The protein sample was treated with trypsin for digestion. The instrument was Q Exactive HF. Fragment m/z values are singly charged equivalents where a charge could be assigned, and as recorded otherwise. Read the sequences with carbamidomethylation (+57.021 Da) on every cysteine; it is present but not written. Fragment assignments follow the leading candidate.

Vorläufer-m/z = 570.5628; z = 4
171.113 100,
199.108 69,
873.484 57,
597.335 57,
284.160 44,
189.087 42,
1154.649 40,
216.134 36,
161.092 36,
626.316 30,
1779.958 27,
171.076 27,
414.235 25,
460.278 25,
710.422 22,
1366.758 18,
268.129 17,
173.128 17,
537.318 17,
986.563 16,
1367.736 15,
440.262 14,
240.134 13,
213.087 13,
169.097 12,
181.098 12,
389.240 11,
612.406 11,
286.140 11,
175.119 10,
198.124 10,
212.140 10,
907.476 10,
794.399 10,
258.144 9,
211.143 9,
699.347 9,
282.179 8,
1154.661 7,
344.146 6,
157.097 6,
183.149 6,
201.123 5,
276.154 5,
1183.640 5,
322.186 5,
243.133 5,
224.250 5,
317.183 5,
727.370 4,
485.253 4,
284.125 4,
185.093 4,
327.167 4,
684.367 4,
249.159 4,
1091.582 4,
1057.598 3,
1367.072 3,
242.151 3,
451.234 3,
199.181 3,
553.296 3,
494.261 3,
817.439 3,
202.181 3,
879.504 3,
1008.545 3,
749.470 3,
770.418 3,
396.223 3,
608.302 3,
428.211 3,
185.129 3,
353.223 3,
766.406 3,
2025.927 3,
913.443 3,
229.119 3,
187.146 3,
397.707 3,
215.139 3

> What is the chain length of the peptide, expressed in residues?
The peptide has 21 residues.

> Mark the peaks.
- y2, 276.154
- y3, 389.240
- y4, 460.278
- y6, 710.422
- y7, 873.484
- y8, 986.563
- y9, 1057.598
- y10, 1154.661
- y12, 1366.758
- y16, 1779.958
- b2, 189.087
- b6, 597.335
- y2-H2O, 258.144
- b2-H2O, 171.076
- b3-H2O, 284.160
- a2, 161.092
- int. PTS-H2O, 268.129
- int. PAI, 282.179
- int. DPA, 284.125
- int. PTS, 286.140
- int. TSK, 317.183
- int. LHA, 322.186
- int. PTSK, 414.235
- int. HALE, 451.234
- int. YLHA, 485.253
- int. PDPAI, 494.261
- int. PTSKPD, 626.316

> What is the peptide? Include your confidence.
TSLPTPTSKPDPAIYLHALEK
Probability: 99%
Alternatives: none

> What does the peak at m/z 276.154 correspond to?
At m/z 276.154: y2, corresponding to the last 2 residues (EK), charge 1+.

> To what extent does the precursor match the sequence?
The calculated m/z comes out at 570.5625, for an error of +0.5 ppm.

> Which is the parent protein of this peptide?
HAD-superfamily hydrolase (BJF96_g6066, A0A2J8D7C1), residues 151 to 171.

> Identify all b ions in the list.
b2 and b6.